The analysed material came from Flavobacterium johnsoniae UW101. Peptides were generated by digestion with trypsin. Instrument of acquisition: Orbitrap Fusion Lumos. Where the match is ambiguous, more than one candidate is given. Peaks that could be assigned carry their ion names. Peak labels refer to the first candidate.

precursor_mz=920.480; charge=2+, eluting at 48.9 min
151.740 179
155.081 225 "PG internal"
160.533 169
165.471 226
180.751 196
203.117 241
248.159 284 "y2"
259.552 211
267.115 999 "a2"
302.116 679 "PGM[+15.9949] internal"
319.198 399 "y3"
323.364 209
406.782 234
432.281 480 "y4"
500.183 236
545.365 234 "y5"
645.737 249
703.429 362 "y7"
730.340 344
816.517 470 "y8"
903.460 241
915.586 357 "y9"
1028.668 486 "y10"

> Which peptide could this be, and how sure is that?
1) M[+15.9949]FPGM[+15.9949]SEIVLASILATK: high

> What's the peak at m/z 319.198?
m/z: 319.198 | Ion: y3 | Description: the last 3 residues (ATK), charge 1+

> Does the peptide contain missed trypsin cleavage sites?
Missed cleavages: none.